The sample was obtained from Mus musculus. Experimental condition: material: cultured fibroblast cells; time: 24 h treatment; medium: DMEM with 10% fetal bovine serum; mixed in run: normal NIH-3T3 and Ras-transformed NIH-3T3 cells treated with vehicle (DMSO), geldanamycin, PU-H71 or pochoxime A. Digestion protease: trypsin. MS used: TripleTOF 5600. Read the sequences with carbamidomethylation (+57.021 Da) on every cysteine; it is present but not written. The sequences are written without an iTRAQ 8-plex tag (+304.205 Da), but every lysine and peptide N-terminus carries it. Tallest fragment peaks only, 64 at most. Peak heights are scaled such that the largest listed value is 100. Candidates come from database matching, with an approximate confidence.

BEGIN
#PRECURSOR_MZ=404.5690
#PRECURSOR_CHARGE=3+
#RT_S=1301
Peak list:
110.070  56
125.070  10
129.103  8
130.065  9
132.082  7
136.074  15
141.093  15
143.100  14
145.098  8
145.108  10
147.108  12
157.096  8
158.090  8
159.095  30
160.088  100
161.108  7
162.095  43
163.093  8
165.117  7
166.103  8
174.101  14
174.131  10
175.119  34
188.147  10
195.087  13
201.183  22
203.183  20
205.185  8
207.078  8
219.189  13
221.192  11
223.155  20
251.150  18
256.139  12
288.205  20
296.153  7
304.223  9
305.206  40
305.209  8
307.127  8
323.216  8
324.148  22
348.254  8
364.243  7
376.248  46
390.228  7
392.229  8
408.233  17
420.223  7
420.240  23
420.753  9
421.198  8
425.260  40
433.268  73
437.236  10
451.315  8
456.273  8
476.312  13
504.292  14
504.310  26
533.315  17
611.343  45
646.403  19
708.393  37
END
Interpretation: AGAPWHLR
Reliability: almost certain
Competing matches: nothing close
Elemental formula: C49[13C]7H86N17[15N]O12
Calculated monoisotopic mass: 1210.6878 Da
Error: -2.1 ppm
Intensity explained: 37%
Cleavages seen: 7 of 7
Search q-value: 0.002
Protein: Mediator of RNA polymerase II transcription subunit 18 (Med18, Q9CZ82)
Order not shown by the fragments: none
Ion assignments:
ion	m/z
imm H	110.070
y1-NH3	158.090
y1	175.119
y2	288.205
a1	348.254
b1	376.248
y3-NH3	408.233
internal PWH	421.198
y3	425.260
b2	433.268
a3	476.312
b3	504.310
y4	611.343
y5	708.393